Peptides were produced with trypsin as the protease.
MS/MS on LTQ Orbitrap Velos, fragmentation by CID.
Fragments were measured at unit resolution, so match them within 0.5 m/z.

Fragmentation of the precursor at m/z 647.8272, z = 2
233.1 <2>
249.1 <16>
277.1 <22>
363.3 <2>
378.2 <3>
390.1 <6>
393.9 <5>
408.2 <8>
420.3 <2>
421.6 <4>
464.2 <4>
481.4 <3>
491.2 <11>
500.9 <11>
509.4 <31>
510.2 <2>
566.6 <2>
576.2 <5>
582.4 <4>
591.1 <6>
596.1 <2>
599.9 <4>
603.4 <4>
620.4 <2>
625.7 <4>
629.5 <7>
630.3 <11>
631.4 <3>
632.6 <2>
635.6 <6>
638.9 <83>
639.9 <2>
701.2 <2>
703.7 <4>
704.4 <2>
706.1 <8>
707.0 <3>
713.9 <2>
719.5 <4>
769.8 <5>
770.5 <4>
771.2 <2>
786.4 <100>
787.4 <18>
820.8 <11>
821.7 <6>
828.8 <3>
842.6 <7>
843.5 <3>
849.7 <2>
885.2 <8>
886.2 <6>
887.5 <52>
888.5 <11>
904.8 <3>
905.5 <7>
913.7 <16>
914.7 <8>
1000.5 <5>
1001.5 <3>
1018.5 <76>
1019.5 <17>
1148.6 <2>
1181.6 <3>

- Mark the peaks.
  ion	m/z
y(4)	576.2
y(6)	786.4
y(6)^2	393.9
y(7)	887.5
y(8)	1018.5
y(9)	1181.6
b(2)	277.1
b(3)	408.2
b(4)	509.4
b(6)	719.5
b(7)	905.5
b(9)	1148.6
y(8)-H2O	1000.5
y(8)-H2O^2	500.9
b(4)-H2O	491.2
b(6)-H2O	701.2
a(2)	249.1
a(4)	481.4
parent-H2O^2	638.9
b(4) 13C	510.2
y(6) 13C	787.4
y(7) 13C	888.5

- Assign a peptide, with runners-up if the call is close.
  LYMTPLWNEK
Match probability: 99%